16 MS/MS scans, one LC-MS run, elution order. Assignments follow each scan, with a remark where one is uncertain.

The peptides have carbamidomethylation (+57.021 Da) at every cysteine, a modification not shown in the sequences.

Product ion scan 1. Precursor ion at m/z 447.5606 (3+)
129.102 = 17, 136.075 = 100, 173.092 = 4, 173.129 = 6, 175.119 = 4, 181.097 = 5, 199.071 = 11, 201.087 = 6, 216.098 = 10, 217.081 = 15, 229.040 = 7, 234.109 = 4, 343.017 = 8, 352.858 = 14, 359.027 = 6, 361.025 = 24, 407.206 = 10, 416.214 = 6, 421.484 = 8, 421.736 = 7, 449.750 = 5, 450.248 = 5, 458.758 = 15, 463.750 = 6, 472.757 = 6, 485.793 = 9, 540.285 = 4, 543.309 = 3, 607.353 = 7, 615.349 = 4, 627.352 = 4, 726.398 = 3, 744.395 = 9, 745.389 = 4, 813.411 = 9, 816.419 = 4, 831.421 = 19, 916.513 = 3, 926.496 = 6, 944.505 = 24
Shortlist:
- KSKAEAESLYQS [fairly confident, 90%]
Calculated mass: 1339.6620 Da | Matched intensity: 58% | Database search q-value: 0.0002 | Taxon: Homo sapiens
What each peak is:
136.075,imm(Y)
173.092,int. AE-CO
201.087,int. AE
216.098,y2-H2O+
217.081,y2-NH3+
234.109,y2+
407.206,b8-H2O++
416.214,b8++
463.750,b9-H2O++
472.757,b9++
615.349,b6+
744.395,b7+
813.411,b8-H2O+
831.421,b8+
916.513,a9+
926.496,b9-H2O+
944.505,b9+

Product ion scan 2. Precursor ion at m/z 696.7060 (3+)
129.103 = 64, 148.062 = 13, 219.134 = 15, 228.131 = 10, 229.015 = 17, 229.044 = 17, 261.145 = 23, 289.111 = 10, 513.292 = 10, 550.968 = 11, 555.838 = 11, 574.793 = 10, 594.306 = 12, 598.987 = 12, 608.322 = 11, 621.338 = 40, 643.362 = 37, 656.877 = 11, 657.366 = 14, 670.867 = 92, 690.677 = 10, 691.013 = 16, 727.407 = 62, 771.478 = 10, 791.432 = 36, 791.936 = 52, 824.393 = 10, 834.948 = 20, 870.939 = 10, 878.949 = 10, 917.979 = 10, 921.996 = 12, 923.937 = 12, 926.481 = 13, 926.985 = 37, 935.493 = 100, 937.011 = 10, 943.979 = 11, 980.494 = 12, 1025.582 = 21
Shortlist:
- KDKGTGREQQIVIQSSGGLS [fairly confident, 90%]
Calculated mass: 2087.0971 Da | Matched intensity: 52% | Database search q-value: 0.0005 | Taxon: Homo sapiens
What each peak is:
219.134,y2+
621.338,b11++
670.867,b12++
727.407,b13++
791.432,b14++
791.936,b14++ 13C
834.948,b15++
926.481,b18-H2O++
926.985,b18-NH3++
935.493,b18++
980.494,y19++

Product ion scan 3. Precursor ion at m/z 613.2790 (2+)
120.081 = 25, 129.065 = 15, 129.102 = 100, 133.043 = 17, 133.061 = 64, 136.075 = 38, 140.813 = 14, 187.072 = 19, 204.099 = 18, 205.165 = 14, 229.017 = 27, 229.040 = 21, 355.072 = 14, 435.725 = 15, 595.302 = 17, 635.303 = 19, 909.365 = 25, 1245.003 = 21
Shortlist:
- KYDVENCLAN [fairly confident, 90%]
Calculated mass: 1224.5445 Da | Matched intensity: 42% | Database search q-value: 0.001 | Taxon: Homo sapiens
What each peak is:
133.043,imm(C(cam))
133.061,y1+
136.075,imm(Y)
187.072,y2-NH3+
204.099,y2+
635.303,b5+
909.365,b7+

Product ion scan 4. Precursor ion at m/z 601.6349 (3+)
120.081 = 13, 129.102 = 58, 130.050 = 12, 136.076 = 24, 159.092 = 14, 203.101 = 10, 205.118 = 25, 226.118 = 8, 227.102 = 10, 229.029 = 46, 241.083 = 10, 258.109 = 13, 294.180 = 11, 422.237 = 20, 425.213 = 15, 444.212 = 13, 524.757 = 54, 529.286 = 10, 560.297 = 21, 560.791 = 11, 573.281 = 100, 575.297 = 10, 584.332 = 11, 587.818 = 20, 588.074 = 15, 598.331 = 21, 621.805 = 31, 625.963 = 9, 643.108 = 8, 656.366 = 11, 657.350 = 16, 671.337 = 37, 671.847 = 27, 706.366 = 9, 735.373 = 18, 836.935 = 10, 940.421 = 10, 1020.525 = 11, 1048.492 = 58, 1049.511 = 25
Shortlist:
- KVERADGYEPPVQESV [fairly confident, 90%]
Calculated mass: 1801.8846 Da | Matched intensity: 49% | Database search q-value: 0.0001 | Taxon: Homo sapiens
What each peak is:
136.076,imm(Y)
205.118,y2+
227.102,int. EP
258.109,int. QE
294.180,int. PPV
422.237,int. PPVQ
444.212,y4-H2O+
524.757,b9++
573.281,b10++
621.805,b11++
671.337,b12++
735.373,b13++
1048.492,b9+

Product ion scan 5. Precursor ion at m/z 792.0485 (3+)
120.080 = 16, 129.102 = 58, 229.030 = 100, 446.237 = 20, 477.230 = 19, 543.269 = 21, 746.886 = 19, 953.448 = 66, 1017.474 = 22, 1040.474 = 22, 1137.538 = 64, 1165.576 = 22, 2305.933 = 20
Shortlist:
- KNVLGHM(+15.99)QQGGAPSPFDRNFGT [tentative, 60%]
What each peak is:
120.080,imm(F)
477.230,y8++
953.448,y8+
1017.474,b19-NH3++
1040.474,y9+
1137.538,y10+

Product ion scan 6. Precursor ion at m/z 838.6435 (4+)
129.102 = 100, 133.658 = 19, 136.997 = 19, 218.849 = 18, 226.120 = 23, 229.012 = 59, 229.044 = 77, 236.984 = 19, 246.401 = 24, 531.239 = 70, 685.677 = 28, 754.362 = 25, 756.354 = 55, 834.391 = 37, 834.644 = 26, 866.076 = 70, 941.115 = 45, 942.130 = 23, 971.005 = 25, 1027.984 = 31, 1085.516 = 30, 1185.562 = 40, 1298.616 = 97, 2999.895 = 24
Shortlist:
- KEASDPQPEEADGGLKSWRESCDSALRAYV [tentative, 60%]
What each peak is:
226.120,int. PQ
531.239,b5+
685.677,y18+++
756.354,b7+
834.391,precursor-NH3++++
834.644,precursor-NH3++++ 13C
866.076,y23+++
941.115,y25+++
1085.516,y19++
1185.562,y21++
1298.616,y23++

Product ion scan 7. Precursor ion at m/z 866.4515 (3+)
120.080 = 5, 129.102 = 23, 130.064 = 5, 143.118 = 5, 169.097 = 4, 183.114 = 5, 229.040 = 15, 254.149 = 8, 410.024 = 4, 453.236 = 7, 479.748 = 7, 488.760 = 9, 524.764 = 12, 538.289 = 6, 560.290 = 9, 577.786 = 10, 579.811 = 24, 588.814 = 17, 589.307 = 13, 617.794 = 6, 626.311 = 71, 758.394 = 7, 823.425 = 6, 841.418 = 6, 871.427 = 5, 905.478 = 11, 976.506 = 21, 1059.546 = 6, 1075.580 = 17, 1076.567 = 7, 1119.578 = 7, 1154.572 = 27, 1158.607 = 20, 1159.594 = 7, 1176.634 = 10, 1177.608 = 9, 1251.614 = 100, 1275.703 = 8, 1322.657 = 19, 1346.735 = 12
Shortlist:
- KSSGPTSLFAVTVAPPGARQGQQQAGG [fairly confident, 90%]
Calculated mass: 2596.3358 Da | Matched intensity: 76% | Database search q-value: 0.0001 | Taxon: Homo sapiens
What each peak is:
120.080,imm(F)
169.097,int. AP
453.236,b9++
479.748,b10-H2O++
488.760,b10++
538.289,b11++
577.786,y12++
579.811,b12-H2O++
588.814,b12++
617.794,y13-NH3++
626.311,y13++
758.394,b8+
905.478,b9+
976.506,b10+
1075.580,b11+
1119.578,y23++
1154.572,y12+
1158.607,b12-H2O+
1159.594,b12-NH3+
1176.634,b12+
1251.614,y13+
1275.703,b13+
1322.657,y14+
1346.735,b14+

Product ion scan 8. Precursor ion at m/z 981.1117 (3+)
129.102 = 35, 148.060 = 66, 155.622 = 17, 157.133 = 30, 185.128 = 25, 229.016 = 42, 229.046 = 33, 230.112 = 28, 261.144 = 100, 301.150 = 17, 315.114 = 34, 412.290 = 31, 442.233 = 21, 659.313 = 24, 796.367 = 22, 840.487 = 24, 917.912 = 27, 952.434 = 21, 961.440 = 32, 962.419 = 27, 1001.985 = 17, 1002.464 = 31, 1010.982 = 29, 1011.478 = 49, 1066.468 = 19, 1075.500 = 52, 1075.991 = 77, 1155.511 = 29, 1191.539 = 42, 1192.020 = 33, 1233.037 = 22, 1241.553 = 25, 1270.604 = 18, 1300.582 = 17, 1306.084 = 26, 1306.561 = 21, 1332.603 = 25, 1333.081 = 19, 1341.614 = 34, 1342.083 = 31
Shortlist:
- KAVIKNADMSEEM(+15.99)QQDSVECATQALE [tentative, 55%]
- KAVIKNADM(+15.99)SEEMQQDSVECATQALE [doubtful, 35%]
Taxon: Homo sapiens
What each peak is for the first candidate:
148.060,y1+
157.133,int. AL-CO
185.128,int. AL
230.112,int. TQ
261.144,y2+
301.150,int. ATQ
412.290,b4+
442.233,y4-H2O+
796.367,b14++
840.487,b8+
917.912,b16++
952.434,b17-H2O++
961.440,b17++
1002.464,y9-H2O+
1010.982,b18++
1011.478,b18++ 13C
1066.468,b19-H2O++
1075.500,b19++
1155.511,b20++
1233.037,b22-NH3++
1241.553,b22++
1332.603,b24-NH3++

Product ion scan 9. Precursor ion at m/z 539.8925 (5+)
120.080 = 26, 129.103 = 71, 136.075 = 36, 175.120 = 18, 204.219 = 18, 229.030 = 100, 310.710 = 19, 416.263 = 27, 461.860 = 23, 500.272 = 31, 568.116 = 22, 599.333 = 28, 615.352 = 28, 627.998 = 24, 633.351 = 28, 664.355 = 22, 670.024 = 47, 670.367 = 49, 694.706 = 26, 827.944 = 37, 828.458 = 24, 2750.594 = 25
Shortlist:
- KELEVAEGGKAELERLQAEAQQLR [fairly confident, 90%]
Calculated mass: 2694.4301 Da | Matched intensity: 30% | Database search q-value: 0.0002 | Taxon: Homo sapiens
What each peak is:
175.120,y1+
416.263,y3+
500.272,b4+
599.333,b5+
615.352,y5+
670.367,b6+
827.944,y14++

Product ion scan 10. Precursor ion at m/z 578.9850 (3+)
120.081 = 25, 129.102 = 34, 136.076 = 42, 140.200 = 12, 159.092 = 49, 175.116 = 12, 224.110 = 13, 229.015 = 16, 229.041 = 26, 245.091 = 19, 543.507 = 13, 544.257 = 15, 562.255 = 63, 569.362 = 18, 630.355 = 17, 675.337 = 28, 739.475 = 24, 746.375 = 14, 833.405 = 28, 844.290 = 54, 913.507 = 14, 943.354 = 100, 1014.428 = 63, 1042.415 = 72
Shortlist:
- KDIVLVAYSALGSQRD [fairly confident, 90%]
Calculated mass: 1733.9312 Da | Matched intensity: 25% | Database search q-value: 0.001
What each peak is:
136.076,imm(Y)
562.255,y5+
569.362,b5+
675.337,y6+
746.375,y7+
833.405,y8+

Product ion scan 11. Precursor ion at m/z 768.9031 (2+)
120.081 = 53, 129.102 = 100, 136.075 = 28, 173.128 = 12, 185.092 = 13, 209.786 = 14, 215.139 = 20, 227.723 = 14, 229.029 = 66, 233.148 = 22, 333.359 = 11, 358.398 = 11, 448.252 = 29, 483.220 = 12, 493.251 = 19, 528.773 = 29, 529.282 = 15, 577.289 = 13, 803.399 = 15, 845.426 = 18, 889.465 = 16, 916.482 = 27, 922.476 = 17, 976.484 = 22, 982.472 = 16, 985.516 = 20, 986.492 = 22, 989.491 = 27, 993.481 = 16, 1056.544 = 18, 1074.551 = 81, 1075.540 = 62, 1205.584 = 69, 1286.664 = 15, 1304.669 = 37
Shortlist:
- KTFAPEEISAMVLT [fairly confident, 90%]
Calculated mass: 1535.7905 Da | Matched intensity: 49% | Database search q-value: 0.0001 | Taxon: Homo sapiens
What each peak is:
120.081,imm(F)
215.139,y2-H2O+
233.148,y2+
448.252,b4+
493.251,b9-H2O++
528.773,b10-H2O++
803.399,b7+
916.482,b8+
985.516,b9-H2O+
986.492,b9-NH3+
1056.544,b10-H2O+
1074.551,b10+
1205.584,b11+
1286.664,b12-H2O+
1304.669,b12+

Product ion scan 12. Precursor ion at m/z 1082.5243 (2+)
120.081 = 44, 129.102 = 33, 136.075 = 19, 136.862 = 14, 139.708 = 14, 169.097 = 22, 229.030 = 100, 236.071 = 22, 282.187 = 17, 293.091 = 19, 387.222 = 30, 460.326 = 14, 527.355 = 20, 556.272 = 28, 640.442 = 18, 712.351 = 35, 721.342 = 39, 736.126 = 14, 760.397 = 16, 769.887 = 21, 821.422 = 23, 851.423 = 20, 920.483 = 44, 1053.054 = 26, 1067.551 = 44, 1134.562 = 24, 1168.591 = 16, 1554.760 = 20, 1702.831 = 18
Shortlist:
- KPGGSEPPAVFTGDTLFVAGCG [fairly confident, 90%]
Calculated mass: 2163.0307 Da | Matched intensity: 48% | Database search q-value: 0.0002 | Taxon: Homo sapiens
What each peak is:
120.081,imm(F)
169.097,int. PA
236.071,y2+
293.091,y3+
556.272,b6+
712.351,b15-H2O++
721.342,b15++
821.422,b9+
851.423,b17++
920.483,b10+
1067.551,b11+
1168.591,b12+
1554.760,b16+

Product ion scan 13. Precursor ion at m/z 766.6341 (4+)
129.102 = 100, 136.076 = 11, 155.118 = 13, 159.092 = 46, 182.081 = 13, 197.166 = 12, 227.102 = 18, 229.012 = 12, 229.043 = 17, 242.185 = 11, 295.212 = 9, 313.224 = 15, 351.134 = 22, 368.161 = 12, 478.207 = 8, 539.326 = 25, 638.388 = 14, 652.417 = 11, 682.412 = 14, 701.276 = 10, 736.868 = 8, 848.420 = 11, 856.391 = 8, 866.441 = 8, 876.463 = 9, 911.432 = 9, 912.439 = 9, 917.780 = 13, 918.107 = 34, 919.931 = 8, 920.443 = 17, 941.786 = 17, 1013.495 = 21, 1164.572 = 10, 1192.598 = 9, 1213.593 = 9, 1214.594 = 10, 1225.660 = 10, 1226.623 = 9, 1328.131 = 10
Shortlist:
- KLAPEVMEDLVKSTEFNEHELKQWY [fairly confident, 90%]
Calculated mass: 3062.5059 Da | Matched intensity: 45% | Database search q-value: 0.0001 | Taxon: Homo sapiens
What each peak is:
136.076,imm(Y)
159.092,imm(W)
182.081,y1+
242.185,b2+
295.212,b3-H2O+
313.224,b3+
368.161,y2+
478.207,y3-H2O+
539.326,b5+
638.388,b6+
848.420,y6-H2O+
866.441,y6+
911.432,y14-NH3++
917.780,y22+++
918.107,y22+++ 13C
919.931,y14++
1013.495,b9+
1213.593,y19++
1225.660,b11+

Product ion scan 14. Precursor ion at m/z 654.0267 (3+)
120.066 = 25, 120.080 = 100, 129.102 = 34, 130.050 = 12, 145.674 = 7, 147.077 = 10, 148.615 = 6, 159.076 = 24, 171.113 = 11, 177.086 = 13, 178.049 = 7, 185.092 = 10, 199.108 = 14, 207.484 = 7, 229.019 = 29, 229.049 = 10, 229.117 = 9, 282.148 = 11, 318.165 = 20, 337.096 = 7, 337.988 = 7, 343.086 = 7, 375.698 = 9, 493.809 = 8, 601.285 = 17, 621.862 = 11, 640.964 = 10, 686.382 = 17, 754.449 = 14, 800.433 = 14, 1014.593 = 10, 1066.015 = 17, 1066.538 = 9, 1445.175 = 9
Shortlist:
- KEKAPSIIFIDELDAIGT [fairly confident, 90%]
Calculated mass: 1959.0565 Da | Matched intensity: 49% | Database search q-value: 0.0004 | Taxon: Homo sapiens
What each peak is:
120.066,y1+
120.080,imm(F)
159.076,y2-H2O+
171.113,int. IG
177.086,y2+
185.092,int. PS
229.117,int. ID
621.862,b11++
686.382,b12++
754.449,b7+
800.433,b14++
1014.593,b9+

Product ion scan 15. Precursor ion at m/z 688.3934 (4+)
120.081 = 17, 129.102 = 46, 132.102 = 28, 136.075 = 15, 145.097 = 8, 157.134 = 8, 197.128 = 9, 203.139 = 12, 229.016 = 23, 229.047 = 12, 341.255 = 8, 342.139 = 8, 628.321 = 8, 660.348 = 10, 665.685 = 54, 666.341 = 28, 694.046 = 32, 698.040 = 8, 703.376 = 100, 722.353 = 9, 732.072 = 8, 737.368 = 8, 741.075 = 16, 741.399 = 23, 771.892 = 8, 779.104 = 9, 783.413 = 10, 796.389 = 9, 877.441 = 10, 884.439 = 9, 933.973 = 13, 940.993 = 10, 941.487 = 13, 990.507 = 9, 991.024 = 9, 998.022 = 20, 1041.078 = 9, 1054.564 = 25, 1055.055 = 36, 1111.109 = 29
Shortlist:
- KIVLDNSVFSEHRNLQNLLILTAI [fairly confident, 90%]
Calculated mass: 2749.5490 Da | Matched intensity: 46% | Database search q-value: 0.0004
What each peak is:
120.081,imm(F)
132.102,y1+
203.139,y2+
341.255,b3+
665.685,b17+++
703.376,b18+++
741.075,b19+++
940.993,b16++
941.487,b16++ 13C
998.022,b17++
1054.564,b18++
1111.109,b19++

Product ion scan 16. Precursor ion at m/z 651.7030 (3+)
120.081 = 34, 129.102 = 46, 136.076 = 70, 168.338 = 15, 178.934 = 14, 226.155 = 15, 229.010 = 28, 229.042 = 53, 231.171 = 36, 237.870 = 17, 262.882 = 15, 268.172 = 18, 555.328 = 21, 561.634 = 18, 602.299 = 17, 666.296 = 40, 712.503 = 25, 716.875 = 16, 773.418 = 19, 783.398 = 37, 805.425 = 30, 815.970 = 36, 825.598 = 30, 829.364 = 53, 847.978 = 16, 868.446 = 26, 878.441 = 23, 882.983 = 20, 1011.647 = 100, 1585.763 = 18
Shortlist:
- KM(+15.99)VSGM(+15.99)YLGELVRLILV [fairly confident, 90%]
Calculated mass: 1952.0839 Da | Matched intensity: 47% | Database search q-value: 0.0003 | Taxon: Homo sapiens
What each peak is:
136.076,imm(Y)
231.171,y2+
602.299,b6-CH4SO+
666.296,b6+
712.503,y6+
805.425,b14++
825.598,y7+
829.364,b7+
878.441,b8-CH4SO+
1011.647,y9+

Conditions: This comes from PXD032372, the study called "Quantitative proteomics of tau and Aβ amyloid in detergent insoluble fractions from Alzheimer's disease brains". The sample was prepared from Homo sapiens. Conditions of this sample: material: frontal cortex; clinical group: Alzheimer's disease. Enzymatic digestion was performed using Lys-N. The instrument in this experiment was Orbitrap Eclipse; ions were fragmented by HCD.